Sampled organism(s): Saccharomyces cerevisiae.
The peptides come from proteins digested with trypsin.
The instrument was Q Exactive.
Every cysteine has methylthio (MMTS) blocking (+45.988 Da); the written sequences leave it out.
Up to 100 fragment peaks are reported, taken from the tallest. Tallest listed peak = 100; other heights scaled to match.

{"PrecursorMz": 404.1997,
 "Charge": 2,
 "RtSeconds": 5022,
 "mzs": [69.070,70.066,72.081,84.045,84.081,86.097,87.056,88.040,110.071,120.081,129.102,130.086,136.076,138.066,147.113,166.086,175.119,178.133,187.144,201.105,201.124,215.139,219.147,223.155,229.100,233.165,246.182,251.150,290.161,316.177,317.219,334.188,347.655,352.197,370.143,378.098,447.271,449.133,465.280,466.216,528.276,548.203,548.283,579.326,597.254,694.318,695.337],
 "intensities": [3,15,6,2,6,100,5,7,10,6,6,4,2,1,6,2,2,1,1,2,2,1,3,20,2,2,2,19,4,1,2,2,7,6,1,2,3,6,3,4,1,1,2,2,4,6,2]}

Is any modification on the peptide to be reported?
No, nothing to report.

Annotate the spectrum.
y1 +K 147.11, y2 +V 246.18, y3 +A 317.22, y4 +C 466.22, y5 +M 597.25, y6 +P 694.32, y6^2 347.66, y1-18 129.10, y1-17 130.09, internal PM-28 201.11, internal PM 229.10, internal PMC 378.10, internal PMCA 449.13, internal PMCAV 548.20, P immonium 70.07, V immonium 72.08, K-17 immonium 84.08, L/I immonium 86.10

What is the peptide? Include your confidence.
IPMCAVK
Assignment confidence: 99%

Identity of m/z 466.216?
m/z 466.216 is y4: the last 4 residues (CAVK), charge 1+.

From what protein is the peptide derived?
tRNA (guanine(37)-N(1))-methyltransferase (TRM5, P38793), residues 46 to 52.

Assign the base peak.
m/z 86.097 corresponds to L/I immonium, i.e. the immonium ion of leucine or isoleucine.